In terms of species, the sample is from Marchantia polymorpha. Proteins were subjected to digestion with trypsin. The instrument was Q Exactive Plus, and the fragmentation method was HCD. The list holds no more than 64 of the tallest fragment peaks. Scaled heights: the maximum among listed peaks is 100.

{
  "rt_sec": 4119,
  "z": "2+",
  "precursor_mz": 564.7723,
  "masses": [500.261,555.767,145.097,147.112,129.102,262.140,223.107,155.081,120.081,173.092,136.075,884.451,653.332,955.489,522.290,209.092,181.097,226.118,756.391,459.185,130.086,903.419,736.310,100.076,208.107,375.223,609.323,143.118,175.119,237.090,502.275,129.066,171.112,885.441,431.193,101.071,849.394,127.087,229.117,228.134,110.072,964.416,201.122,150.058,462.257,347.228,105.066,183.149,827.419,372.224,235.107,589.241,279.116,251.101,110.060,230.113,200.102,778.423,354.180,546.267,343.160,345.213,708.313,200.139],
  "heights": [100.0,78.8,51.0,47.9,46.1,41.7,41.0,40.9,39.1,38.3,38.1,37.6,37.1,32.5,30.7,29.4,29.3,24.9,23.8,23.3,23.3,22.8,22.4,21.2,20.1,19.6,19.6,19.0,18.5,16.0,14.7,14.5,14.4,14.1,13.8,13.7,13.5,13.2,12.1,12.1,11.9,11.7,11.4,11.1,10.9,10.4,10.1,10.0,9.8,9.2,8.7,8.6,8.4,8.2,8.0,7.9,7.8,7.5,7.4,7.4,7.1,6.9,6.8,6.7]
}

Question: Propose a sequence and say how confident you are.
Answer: QPSYMFLDK, 99%

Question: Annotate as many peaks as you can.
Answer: a1 (101.071) | imm F (120.081) | y1-18 (129.102) | y1-17 (130.086) | imm Y (136.075) | y1 (147.112) | b2-18 (208.107) | b2-17 (209.092) | b2 (226.118) | y2 (262.140) | y3 (375.223) | b4-17 (459.185) | y4 (522.290) | p-18^2 (555.767) | b5-18 (589.241) | y5 (653.332) | b6-18 (736.310) | b7-18 (849.394) | y7 (903.419) | b8-18 (964.416)

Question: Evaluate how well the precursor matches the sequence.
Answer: Against the calculated m/z of 564.7733, the error is -1.8 ppm.

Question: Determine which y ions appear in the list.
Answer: y1, y2, y3, y4, y5 and y7.

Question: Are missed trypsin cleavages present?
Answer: None were missed.

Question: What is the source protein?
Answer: Beta-adaptin-like protein (AXG93_669s1180, A0A176WAC2), residues 626 to 634; the same sequence is also encoded elsewhere (other genes: 1).